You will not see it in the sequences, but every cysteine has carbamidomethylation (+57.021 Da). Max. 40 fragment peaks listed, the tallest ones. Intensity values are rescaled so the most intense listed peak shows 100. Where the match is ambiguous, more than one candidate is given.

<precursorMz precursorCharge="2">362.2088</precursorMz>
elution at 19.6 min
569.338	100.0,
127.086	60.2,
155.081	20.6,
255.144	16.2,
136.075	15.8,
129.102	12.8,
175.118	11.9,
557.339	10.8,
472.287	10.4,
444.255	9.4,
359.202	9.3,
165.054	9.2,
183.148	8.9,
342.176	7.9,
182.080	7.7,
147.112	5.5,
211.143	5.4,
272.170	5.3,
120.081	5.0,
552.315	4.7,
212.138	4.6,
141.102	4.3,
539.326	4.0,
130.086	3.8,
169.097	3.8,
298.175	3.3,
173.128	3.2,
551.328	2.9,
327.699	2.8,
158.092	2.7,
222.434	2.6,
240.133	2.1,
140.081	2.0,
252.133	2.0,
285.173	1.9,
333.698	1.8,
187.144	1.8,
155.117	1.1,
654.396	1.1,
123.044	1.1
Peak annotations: 127.086 (a2) | 155.081 (b2) | 158.092 (y1-NH3) | 175.118 (y1) | 183.148 (internal-PL-CO) | 211.143 (internal-PL) | 252.133 (b3) | 255.144 (y2-NH3) | 272.170 (y2) | 285.173 (y5 2+) | 298.175 (internal-PLS) | 333.698 (y6 2+) | 342.176 (y3-NH3) | 359.202 (y3) | 472.287 (y4) | 551.328 (y5-H2O) | 552.315 (y5-NH3) | 569.338 (y5)
Candidates:
* GPPLSPR | secure
Chemical formula: C32H54N10O9
Precursor mass error: -6.2 ppm
Explained intensity: 71%
Cleavages seen: 6 of 6
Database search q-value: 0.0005
Protein: Queuosine 5'-phosphate N-glycosylase/hydrolase (QNG1, G3X8U3)

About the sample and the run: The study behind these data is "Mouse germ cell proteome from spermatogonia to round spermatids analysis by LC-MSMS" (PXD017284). Sample organism: Mus musculus. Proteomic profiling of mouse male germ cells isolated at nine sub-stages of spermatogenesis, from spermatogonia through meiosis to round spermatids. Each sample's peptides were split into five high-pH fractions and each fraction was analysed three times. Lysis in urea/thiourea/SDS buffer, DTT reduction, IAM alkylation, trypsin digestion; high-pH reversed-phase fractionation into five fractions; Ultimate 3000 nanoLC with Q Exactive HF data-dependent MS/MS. Recorded for this sample: material: male germ cells; fraction: fraction 3. The peptides come from proteins digested with trypsin. Instrument: Q Exactive HF, HCD.